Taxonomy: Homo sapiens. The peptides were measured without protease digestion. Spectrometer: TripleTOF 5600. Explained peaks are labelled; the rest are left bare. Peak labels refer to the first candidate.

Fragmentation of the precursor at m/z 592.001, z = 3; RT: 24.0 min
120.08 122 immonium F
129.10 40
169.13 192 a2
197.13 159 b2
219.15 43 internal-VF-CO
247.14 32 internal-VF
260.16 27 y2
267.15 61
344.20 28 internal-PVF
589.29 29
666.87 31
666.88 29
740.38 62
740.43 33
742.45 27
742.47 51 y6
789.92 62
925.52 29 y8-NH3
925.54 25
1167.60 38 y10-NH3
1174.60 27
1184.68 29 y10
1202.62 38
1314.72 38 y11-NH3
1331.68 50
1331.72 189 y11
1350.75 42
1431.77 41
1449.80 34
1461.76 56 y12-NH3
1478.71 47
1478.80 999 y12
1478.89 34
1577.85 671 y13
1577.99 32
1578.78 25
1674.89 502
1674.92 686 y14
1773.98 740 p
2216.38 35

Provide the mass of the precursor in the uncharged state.
1772.981 Da [(m/z − 1.00728) × 3].

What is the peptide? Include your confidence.
VPVFFNQAERRAVLQ (prob. 0.99)

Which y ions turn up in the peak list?
y2, y6, y10, y11, y12, y13 and y14.